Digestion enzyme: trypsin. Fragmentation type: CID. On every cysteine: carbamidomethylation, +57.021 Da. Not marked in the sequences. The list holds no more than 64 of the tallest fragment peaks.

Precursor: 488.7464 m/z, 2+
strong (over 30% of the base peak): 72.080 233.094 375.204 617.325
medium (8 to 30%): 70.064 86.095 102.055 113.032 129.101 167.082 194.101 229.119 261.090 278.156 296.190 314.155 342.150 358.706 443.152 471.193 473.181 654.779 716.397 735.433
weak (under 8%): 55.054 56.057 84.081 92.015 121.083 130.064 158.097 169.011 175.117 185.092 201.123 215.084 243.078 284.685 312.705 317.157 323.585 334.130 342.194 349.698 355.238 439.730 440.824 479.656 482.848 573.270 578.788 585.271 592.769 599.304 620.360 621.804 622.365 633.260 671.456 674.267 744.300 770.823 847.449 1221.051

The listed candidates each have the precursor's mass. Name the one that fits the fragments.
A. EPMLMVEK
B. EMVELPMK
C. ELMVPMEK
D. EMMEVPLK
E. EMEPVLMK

B, EMVELPMK.

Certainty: 95%
Peak labels: 70.06: immonium P, 72.08: immonium V, 84.08: immonium K-NH3, 86.10: immonium L/I, 102.06: a1, 129.10: y1-H2O, 201.12: int VE-CO, 229.12: int VE, 233.09: a2, 243.08: b2-H2O, 261.09: b2, 278.16: y2, 342.15: b3-H2O, 349.70: y6-H2O(2+), 358.71: y6(2+), 375.20: y3, 471.19: b4-H2O, 617.33: y5, 716.40: y6, 847.45: y7